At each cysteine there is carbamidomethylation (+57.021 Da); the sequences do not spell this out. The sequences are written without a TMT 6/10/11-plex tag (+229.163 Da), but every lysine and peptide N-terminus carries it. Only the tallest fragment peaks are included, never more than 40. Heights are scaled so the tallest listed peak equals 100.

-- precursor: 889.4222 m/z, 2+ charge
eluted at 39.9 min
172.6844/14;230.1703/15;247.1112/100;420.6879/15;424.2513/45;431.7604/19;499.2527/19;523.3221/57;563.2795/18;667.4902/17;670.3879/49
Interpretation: GHVFEESQVMGTPM [good, 85%]
Monoisotopic mass: 1776.8378 Da | Precursor error: -4.5 ppm | Matched intensity: 82% | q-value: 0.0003 | Protein: Elongation factor 2b (eef2b, Q6P3J5) | Taxon: Danio rerio | Peptide ends: one end was not made by the enzyme | Order not shown by the fragments: G1-H2, E5-T12, P13-M14
Peak labels: 247.1112 [y2], 424.2513 [b2], 523.3221 [b3], 670.3879 [b4], 499.2527 [b7-18(2+)], 563.2795 [b8-18(2+)], 230.1703 [tag ion]

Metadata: Sample species: Danio rerio. Sample conditions: material: liver; time: 21 days exposure. The enzyme used for digestion was trypsin. These spectra were measured on Q Exactive.